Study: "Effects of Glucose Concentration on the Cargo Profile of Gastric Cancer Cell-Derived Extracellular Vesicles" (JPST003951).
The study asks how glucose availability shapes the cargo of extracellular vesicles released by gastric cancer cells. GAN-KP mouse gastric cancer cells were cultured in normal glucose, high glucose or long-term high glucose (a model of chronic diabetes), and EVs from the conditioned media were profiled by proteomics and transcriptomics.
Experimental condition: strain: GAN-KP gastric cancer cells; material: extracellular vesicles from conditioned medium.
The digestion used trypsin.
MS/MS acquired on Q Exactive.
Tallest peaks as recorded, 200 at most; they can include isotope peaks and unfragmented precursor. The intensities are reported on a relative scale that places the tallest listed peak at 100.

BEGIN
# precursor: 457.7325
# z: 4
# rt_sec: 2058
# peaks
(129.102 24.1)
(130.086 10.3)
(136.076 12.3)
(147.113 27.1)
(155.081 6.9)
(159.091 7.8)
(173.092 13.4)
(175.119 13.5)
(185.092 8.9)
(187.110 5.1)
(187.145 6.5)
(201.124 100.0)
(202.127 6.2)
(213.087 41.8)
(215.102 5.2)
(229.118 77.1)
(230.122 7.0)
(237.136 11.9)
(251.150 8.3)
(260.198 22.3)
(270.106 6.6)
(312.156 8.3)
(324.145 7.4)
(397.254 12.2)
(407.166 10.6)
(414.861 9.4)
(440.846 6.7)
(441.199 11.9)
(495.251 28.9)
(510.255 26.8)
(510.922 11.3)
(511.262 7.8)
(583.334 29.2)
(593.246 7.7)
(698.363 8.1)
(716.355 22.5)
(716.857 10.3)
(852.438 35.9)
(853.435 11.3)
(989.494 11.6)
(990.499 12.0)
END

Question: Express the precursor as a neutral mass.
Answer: It is 1826.901 Da, since (m/z − 1.00728) × 4 gives that value.

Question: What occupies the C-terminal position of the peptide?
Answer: Lysine, symbol K.

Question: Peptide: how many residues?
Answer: It contains 16 residues.

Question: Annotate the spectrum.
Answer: y1-H2O 129.102; y1-NH3 130.086; y1 147.113; internal GP 155.081; immonium W 159.091; internal PD-CO 185.092; internal DV-CO 187.110; a2 201.124; a2 M+1 202.127; internal PD 213.087; internal DV 215.102; b2 229.118; b2 M+1 230.122; internal VH 237.136; internal HL 251.150; y2 260.198; internal PDV 312.156; internal WH 324.145; y3 397.254; internal HGPD 407.166; internal PDVE 441.199; y8++ 495.251; y13+++ 510.255; y4 583.334; y5 698.363; y12++ 716.355; y12++ M+1 716.857; y7 852.438; y7 M+1 853.435; y8 989.494; y8 M+1 990.499

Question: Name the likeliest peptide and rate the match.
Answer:
* VEAPDVEVHGPDWHLK (99%)

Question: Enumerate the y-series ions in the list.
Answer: y1, y2, y3, y4, y5, y7, y8, y12 and y13.

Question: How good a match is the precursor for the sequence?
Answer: Error in ppm: +3.1 (calculated m/z 457.7311).